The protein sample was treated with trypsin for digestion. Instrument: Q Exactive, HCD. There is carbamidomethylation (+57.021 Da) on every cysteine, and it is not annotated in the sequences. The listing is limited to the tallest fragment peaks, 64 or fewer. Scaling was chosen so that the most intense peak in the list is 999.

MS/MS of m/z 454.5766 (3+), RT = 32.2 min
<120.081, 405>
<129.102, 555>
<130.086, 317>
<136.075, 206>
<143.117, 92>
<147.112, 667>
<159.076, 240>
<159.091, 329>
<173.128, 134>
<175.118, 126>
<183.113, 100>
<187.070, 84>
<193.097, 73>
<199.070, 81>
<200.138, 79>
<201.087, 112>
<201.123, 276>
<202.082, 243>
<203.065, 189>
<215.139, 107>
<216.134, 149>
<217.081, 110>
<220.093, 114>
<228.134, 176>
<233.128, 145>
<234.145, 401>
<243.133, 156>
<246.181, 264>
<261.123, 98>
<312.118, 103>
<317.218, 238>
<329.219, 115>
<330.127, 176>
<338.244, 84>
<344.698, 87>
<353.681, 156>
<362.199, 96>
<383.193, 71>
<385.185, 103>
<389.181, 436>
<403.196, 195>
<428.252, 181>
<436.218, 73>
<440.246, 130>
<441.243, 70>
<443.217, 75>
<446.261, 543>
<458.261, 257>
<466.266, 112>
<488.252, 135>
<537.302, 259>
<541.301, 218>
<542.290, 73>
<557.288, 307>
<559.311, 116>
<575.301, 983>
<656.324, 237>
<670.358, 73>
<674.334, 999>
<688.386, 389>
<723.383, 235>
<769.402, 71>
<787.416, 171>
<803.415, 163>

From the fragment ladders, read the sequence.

Neutral mass 1360.708 Da (precursor m/z 454.5766, 3+).

y ions: C-terminus first, starting mass water plus a proton (19.018):
y1 147.112: +128.094 = K
y2 246.181: +99.069 = V
y3 317.218: +71.037 = A
y4 446.261: +129.043 = E
y5 575.301: +129.040 = E
y6 688.386: +113.085 = L/I
y7 803.415: +115.029 = D
Gap between the last y ion and the whole peptide (MH+): 558.30 = a gap (residues unknown)

b series, read from the N-terminus, beginning at a proton (1.007):
b2 216.134: +215.127 = a mass that would fit K + S
b3 329.219: +113.085 = L/I
b4 458.261: +129.042 = E
b5 559.311: +101.050 = T
b6 674.334: +115.023 = D
b7 787.416: +113.082 = L/I

From these steps alone: [gap 215.127]LETDLEEAVK. Any L could be I.

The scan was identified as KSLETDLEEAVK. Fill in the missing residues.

- KS: calculated 215.127, observed 215.127
Whole peptide: calculated 1360.709 Da, measured 1360.708.

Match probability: 0.99
Labelled peaks: 129.102 (y1-H2O) | 130.086 (y1-NH3) | 147.112 (y1) | 173.128 (int SL-CO) | 183.113 (int SL-H2O) | 199.070 (int TD-H2O) | 201.087 (int EA) | 201.123 (int SL) | 215.139 (int LE-CO) | 216.134 (b2) | 217.081 (int TD) | 243.133 (int LE) | 246.181 (y2) | 312.118 (int EEA-H2O) | 317.218 (y3) | 329.219 (b3) | 330.127 (int EEA) | 344.698 (y6^2+) | 428.252 (y4-H2O) | 440.246 (b4-H2O) | 443.217 (int LEEA) | 446.261 (y4) | 458.261 (b4) | 541.301 (b5-H2O) | 557.288 (y5-H2O) | 559.311 (b5) | 575.301 (y5) | 656.324 (b6-H2O) | 674.334 (b6) | 688.386 (y6) | 769.402 (b7-H2O) | 787.416 (b7) | 803.415 (y7)